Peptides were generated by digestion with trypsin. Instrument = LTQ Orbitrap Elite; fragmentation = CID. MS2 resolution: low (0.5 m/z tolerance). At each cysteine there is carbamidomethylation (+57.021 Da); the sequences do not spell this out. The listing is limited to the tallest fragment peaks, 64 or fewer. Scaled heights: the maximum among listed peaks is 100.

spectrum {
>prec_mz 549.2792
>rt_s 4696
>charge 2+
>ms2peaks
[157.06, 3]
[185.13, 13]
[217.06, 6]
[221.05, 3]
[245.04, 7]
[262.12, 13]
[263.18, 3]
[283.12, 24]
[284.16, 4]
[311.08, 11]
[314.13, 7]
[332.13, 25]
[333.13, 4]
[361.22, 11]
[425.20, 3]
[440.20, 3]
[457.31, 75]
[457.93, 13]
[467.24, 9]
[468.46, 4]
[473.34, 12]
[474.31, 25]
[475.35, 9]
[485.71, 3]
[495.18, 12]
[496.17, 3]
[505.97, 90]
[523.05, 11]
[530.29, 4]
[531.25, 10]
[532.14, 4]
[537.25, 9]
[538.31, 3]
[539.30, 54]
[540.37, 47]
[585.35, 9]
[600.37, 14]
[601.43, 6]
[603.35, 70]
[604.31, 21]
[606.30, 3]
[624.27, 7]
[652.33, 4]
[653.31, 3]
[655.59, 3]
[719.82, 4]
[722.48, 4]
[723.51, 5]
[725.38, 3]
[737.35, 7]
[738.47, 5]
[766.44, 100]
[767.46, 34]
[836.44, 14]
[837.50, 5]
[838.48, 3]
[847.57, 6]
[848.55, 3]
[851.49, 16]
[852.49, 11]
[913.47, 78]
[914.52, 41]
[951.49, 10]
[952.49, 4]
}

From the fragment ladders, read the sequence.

At charge 2+, a precursor m/z of 549.2792 gives a neutral mass of 1096.544 Da.

Series: y; read from: C-terminus; start: water plus a proton (19.018):
y2 262.12: +243.10 = a gap consistent with D + K/Q, or E + N, or G + W, or R + S
y3 361.22: +99.10 = V
y4 474.31: +113.09 = L/I
y5 603.35: +129.04 = E
y6 766.44: +163.09 = Y
y7 913.47: +147.03 = F
Subtract the last y ion from the whole peptide (MH+): 184.08 = a gap consistent with A + L/I, or P + S

b ladder as read from the N-terminus, with a proton (1.007) as the base:
b2 185.13: +184.12 = a gap consistent with A + L/I, or P + S
b3 332.13: +147.00 = F
b4 495.18: +163.05 = Y
b5 624.27: +129.09 = E
b6 737.35: +113.08 = L/I
b7 836.44: +99.09 = V
b8 951.49: +115.05 = D
Final b -> MH+ less water: 128.05 = K/Q

That gives [184.12]FYELVD(K/Q); these steps do not settle the rest. Leu and Ile weigh the same, so both are written L.

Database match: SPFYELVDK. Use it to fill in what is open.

SP weighs 184.085, for the gap of 184.12.
The whole peptide comes to 1096.544 Da, against 1096.544 measured.

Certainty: 99%
Peak annotations:
a2	157.06
b2	185.13
y2-NH3	245.04
y2	262.12
b3-H2O	314.13
b3	332.13
y3	361.22
y7²⁺ or y4-NH3	457.31
a4	467.24
y4	474.31
y4 iso1	475.35
b4	495.18
b4 iso1	496.17
y8²⁺	505.97
y5-H2O	585.35
y5	603.35
y5 iso1	604.31
b5-H2O	606.30
b5	624.27
b6	737.35
y6	766.44
y6 iso1	767.46
b7	836.44
b7 iso1	837.50
y7	913.47
y7 iso1	914.52
b8	951.49
b8 iso1	952.49